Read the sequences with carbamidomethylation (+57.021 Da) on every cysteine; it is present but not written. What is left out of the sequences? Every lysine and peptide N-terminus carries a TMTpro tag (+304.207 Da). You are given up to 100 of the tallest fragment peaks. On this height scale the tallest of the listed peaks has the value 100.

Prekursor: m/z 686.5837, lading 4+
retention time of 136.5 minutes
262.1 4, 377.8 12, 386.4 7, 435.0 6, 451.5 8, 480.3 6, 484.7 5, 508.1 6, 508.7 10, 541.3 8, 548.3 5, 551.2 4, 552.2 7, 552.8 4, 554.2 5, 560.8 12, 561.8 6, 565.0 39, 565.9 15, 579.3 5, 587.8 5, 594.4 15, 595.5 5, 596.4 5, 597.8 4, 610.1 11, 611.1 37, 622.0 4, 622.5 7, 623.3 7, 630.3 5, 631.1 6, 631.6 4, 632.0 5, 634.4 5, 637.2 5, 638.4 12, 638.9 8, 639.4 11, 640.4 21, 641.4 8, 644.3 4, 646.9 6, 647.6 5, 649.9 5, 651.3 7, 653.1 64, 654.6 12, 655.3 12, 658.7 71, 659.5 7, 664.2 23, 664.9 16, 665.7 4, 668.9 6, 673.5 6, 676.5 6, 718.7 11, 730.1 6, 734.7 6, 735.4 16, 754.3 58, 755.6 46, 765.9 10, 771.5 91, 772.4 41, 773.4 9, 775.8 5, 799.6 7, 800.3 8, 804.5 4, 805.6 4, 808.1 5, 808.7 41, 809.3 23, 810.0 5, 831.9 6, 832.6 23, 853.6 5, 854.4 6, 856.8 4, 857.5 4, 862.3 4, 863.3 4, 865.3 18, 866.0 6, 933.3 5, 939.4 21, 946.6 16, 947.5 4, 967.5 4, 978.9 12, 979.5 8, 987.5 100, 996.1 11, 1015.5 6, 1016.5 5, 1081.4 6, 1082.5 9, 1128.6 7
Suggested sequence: FSTMPFLFCNINNVCNFASR
Estimated probability: 0.99
Molecular formula: C116[13C]7H184N30[15N]2O33S3
Error: +0.6 ppm
Explained intensity: 32%
Bond coverage: 12 of 19
Source protein: Collagen alpha-1(IV) chain (Col4a1, P02463)
Protein's organism: Mus musculus
Interpreted peaks: y2 = 262.1, y6²⁺ = 377.8, y4 = 480.3, y9²⁺ = 541.3, b7²⁺ = 565.0, y5 = 594.4, y5 13C = 595.5, b3 = 640.4, b3 13C = 641.4, y11²⁺ = 655.3, b9²⁺ = 718.7, y6 = 754.3, b4 = 771.5, b4 13C = 772.4, y13²⁺ = 808.7, y7 = 853.6, y14²⁺ = 865.3, y8 = 967.5, b6 = 1015.5, y9 = 1081.4, b7 = 1128.6

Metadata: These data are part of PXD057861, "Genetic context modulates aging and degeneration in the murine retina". Derived from Mus musculus. Proteomics part of a multi-omics study of retinal aging across nine genetically diverse mouse strains (C57BL/6J, 129S1/SvImJ, NZO/HlLtJ, WSB/EiJ, CAST/EiJ, PWK/PhJ, NOD/ShiLtJ, A/J, BALB/cJ) at 4, 12 and 18+ months in both sexes. Retinal samples were randomized into TMTpro 16-plex multiplexes with a pooled carrier channel, so each run mixes strains and ages. Experimental condition: material: retina; mixed conditions: nine mouse strains at 4, 12 and 18 months, both sexes, plus pooled carrier channel. Proteins were digested with trypsin. MS instrument: Orbitrap Eclipse | fragmentation: CID. Fragment masses are of low resolution, good to about 0.5 m/z.